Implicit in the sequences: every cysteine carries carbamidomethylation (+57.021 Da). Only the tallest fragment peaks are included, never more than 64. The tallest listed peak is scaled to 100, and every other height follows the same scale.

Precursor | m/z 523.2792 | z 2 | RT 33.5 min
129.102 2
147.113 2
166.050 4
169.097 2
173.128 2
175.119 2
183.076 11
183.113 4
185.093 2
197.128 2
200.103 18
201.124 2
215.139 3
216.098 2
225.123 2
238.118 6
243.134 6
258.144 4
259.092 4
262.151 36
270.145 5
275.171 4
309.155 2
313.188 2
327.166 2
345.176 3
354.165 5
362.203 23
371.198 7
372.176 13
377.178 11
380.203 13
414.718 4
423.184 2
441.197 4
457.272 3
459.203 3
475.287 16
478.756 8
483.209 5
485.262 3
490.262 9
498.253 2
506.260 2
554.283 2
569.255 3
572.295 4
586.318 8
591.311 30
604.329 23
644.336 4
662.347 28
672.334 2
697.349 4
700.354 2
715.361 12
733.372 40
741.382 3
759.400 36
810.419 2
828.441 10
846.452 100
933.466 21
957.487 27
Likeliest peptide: AQLEELSQK (confidence 99%)
Chemical formula: C44H76N12O17; Mass error: -1.2 ppm; Matched intensity: 58%; Backbone bonds with an ion: 7 of 8; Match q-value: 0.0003; Protein: 3-dehydrosphinganine reductase (CHLRE_17g702750v5, A0A2K3CP34); Organism: Chlamydomonas reinhardtii; Precursor neutral mass: 1044.544 Da; Order not shown by the fragments: A1-Q2
Interpreted peaks:
129.102 2 y1-H2O+
147.113 2 y1+
166.050 4 ?
169.097 2 ?
173.128 2 internal-LS-CO
175.119 2 ?
183.076 11 b2-NH3+
183.113 4 internal-LS-H2O
185.093 2 ?
197.128 2 ?
200.103 18 b2+
201.124 2 internal-LS
215.139 3 internal-LE-CO
216.098 2 internal-SQ
225.123 2 internal-LE-H2O
238.118 6 ?
243.134 6 internal-LE
258.144 4 y2-NH3+
259.092 4 internal-EE
262.151 36 ?
270.145 5 ?
275.171 4 y2+
309.155 2 ?
313.188 2 b3+
327.166 2 ?
345.176 3 y3-NH3+
354.165 5 internal-LEE-H2O
362.203 23 y3+
371.198 7 ?
372.176 13 internal-LEE
377.178 11 ?
380.203 13 ?
414.718 4 ?
423.184 2 ?
441.197 4 ?
457.272 3 y4-H2O+
459.203 3 ?
475.287 16 y4+
478.756 8 y8-H2O++
483.209 5 ?
485.262 3 internal-LEEL
490.262 9 ?
498.253 2 ?
506.260 2 ?
554.283 2 ?
569.255 3 ?
572.295 4 ?
586.318 8 y5-H2O+
591.311 30 ?
604.329 23 y5+
644.336 4 ?
662.347 28 ?
672.334 2 ?
697.349 4 ?
700.354 2 ?
715.361 12 y6-H2O+
733.372 40 y6+
741.382 3 ?
759.400 36 ?
810.419 2 ?
828.441 10 y7-H2O+
846.452 100 y7+
933.466 21 ?
957.487 27 y8-NH3+

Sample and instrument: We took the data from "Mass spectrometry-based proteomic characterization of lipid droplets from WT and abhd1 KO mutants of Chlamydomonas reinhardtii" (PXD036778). The sample originates from Chlamydomonas reinhardtii. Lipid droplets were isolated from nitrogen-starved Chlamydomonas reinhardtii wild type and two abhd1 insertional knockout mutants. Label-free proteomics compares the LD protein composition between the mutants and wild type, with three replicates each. Experimental condition: material: isolated lipid droplets; treatment: nitrogen starvation; genotype: abhd1-1 knockout. Proteins were subjected to digestion with trypsin. Source instrument: Q Exactive HF.